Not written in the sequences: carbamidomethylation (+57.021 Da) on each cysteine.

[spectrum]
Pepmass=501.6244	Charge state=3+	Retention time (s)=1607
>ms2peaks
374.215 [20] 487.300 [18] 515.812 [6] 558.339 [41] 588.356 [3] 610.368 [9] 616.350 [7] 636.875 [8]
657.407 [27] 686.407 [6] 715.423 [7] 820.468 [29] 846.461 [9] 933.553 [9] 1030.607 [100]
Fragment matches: y3 +AQR = 374.215, y4 +L = 487.300, y5 +A = 558.339, y6 +V = 657.407, y7 +Y = 820.468, y8 +L = 933.553, y9 +P = 1030.607, y9(2+) = 515.812, y12(2+) +GGK = 636.875, y13(2+) +V = 686.407, b8 = 846.461
Peptide: MVGGKPLYVALAQR [99%]
Modified residues: none
Molecular formula: C68H115N19O17S
Explained intensity: 92%
Observed mass: 1501.851 Da

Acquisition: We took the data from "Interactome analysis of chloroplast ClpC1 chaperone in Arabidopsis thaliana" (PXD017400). Taxonomy: Arabidopsis thaliana. In vivo substrate trapping of the chloroplast chaperone CLPC1 in Arabidopsis thaliana. Rosette leaf extracts from plants expressing STREPII-tagged CLPC1 wild type or a Walker B trap mutant were affinity purified and analysed by gel-slice LC-MS/MS to find enriched interactors. Sample details: material: rosette leaf, StrepTactin affinity eluate. Digestion was done with trypsin. Instrument: Q Exactive.